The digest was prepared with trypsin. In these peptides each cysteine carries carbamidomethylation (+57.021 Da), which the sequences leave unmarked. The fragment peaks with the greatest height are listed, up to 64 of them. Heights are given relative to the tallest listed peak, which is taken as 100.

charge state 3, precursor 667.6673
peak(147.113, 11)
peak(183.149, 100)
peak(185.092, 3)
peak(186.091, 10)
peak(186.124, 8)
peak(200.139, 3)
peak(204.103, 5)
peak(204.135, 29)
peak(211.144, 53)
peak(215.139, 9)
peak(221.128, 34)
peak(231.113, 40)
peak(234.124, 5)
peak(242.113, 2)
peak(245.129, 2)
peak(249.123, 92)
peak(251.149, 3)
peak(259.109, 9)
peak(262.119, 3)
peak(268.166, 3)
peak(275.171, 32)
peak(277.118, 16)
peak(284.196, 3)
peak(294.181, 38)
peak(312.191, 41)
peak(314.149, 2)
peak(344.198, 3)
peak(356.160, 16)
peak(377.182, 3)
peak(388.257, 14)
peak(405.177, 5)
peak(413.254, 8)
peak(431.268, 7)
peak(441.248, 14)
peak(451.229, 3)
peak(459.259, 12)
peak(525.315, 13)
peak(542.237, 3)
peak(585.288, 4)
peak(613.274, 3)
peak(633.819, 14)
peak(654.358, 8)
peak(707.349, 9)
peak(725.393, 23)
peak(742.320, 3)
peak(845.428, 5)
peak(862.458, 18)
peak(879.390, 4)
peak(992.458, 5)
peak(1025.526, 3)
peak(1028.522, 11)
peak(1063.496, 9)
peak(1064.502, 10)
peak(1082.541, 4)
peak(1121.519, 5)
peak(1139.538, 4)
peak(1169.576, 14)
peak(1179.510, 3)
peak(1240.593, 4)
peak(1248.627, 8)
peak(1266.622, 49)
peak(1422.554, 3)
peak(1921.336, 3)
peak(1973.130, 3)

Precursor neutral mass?
A neutral mass of 1999.980 Da follows from (m/z − 1.00728) × 3.

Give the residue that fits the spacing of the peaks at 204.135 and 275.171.
For a gap of 71.036, the match is alanine (A), with residue mass 71.037.

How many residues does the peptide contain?
18 residues.

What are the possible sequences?
#1 EFPLTFPSGYHAEHLAGK (prob. 0.99)

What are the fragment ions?
183.15: internal-PL-CO; 249.12: a2; 211.14: internal-PL; 1266.62: y12; 312.19: internal-PLT; 294.18: internal-PLT-H2O; 275.17: y3; 204.14: y2; 725.39: y7; 862.46: y8; 277.12: b2; 356.16: b3-H2O; 1169.58: y11; 633.82: y12++; 388.26: y4; 525.32: y5; 459.26: internal-FPLT; 147.11: y1; 259.11: b2-H2O; 215.14: internal-LT; 707.35: y13++; 654.36: y6; 1248.63: y12-H2O; 186.12: y2-H2O; 1121.52: b10-H2O; 405.18: internal-PSGY; 845.43: y8-NH3; 1082.54: y10; 585.29: y11++; 1139.54: b10; 1025.53: y9; 613.27: internal-PSGYHA; 542.24: internal-PSGYH; 251.15: internal-HL; 185.09: internal-PS; 451.23: internal-AEHL; 245.13: internal-FP; 242.11: internal-PSG